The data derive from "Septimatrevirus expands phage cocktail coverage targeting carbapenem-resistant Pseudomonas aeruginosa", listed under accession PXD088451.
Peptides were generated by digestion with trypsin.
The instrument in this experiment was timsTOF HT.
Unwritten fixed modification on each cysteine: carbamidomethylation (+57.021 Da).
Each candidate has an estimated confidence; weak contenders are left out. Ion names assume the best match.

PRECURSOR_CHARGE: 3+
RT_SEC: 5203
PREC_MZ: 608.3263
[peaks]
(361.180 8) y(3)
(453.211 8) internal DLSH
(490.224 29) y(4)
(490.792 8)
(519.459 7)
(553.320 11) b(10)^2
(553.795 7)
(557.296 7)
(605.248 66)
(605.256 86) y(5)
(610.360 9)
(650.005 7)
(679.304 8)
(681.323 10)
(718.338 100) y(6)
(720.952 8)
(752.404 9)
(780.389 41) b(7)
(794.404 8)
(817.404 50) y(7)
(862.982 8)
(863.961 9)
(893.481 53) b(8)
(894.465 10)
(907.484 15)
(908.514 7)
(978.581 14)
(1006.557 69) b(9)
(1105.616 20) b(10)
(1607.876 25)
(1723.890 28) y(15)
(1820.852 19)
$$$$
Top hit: VDLSHVEILVLDEADR
Estimated confidence: 99%
Theoretical neutral mass: 1821.9472 Da
Error: +5.4 ppm
Intensity explained: 66%
Bond coverage: 8 of 15
Measured neutral mass: 1821.957 Da
Residues whose order the peaks leave open: D2-E7, A14-R16